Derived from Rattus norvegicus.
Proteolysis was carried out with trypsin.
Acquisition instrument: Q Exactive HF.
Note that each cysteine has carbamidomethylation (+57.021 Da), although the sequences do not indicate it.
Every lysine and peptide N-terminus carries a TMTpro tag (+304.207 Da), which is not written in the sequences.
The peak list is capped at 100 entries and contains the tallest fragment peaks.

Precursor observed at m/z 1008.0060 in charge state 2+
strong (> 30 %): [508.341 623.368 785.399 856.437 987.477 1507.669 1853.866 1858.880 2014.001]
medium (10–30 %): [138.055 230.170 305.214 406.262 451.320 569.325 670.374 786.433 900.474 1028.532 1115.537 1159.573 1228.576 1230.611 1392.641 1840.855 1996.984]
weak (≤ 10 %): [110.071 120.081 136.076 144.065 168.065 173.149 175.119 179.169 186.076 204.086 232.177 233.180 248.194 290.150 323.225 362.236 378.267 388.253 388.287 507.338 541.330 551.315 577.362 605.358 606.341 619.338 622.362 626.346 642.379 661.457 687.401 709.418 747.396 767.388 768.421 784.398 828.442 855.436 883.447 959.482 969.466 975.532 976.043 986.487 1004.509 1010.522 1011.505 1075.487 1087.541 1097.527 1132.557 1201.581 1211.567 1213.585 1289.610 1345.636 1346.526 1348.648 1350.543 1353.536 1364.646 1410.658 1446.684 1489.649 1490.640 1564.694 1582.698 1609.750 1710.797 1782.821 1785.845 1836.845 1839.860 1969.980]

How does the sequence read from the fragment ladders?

A neutral mass of 2013.997 Da follows from the precursor at m/z 1008.0060 with charge 2+.

The y series is read from the C-terminus and starts from water plus a proton (19.018):
y1 451.320: +432.302 = K(+304.21)
y2 508.341: +57.021 = G
y3 623.368: +115.027 = perhaps D
y4 786.433: +163.065 = Y
y5 900.474: +114.041 = N
y6 1028.532: +128.058 = Q
y7 1159.573: +131.041 = M
y8 1230.611: +71.038 = A
y9 1345.636: +115.025 = D
y10 1446.684: +101.048 = T
y11 1609.750: +163.066 = Y
Mass difference, last y ion to MH+: 405.25 = T with the terminal +304.21

b series from the N-terminal end, starting value H+ (1.007):
b1 406.262: +405.255 = T with the terminal +304.21
b2 569.325: +163.063 = Y
b3 670.374: +101.049 = T
b4 785.399: +115.025 = D
b5 856.437: +71.038 = A
b6 987.477: +131.040 = M
b7 1115.537: +128.060 = Q
b9 1392.641: +277.104 = possibly N + Y
b10 1507.669: +115.028 = perhaps D
b11 1564.694: +57.025 = G
Going from the last b ion to the whole peptide (MH+ minus water): 432.30 = K(+304.21)

Sequence with mass gaps: TYTDAMQNY(115.028 Da)GK.

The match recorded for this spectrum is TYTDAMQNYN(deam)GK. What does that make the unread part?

The gap of 115.028 is N(deam), calculated 115.027.
Calculated mass 2013.996 Da; observed 2013.997 Da.

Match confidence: 0.99
Assigned peaks: 451.320 (y1), 508.341 (y2), 623.368 (y3), 786.433 (y4), 900.474 (y5), 1028.532 (y6), 1159.573 (y7), 1230.611 (y8), 1345.636 (y9), 1446.684 (y10), 1609.750 (y11), 406.262 (b1), 569.325 (b2), 670.374 (b3), 785.399 (b4), 856.437 (b5), 987.477 (b6), 1115.537 (b7), 1392.641 (b9), 1507.669 (b10), 1564.694 (b11), 605.358 (y3-H2O), 606.341 (y3-NH3), 768.421 (y4-H2O), 883.447 (y5-NH3), 1011.505 (y6-NH3), 1213.585 (y8-NH3), 551.315 (b2-H2O), 767.388 (b4-H2O), 969.466 (b6-H2O), 1097.527 (b7-H2O), 1211.567 (b8-H2O), 1489.649 (b10-H2O), 1490.640 (b10-NH3), 378.267 (a1), 541.330 (a2), 642.379 (a3), 828.442 (a5), 959.482 (a6), 1087.541 (a7), 1364.646 (a9), 136.076 (Y immonium), 305.214 (tag ion)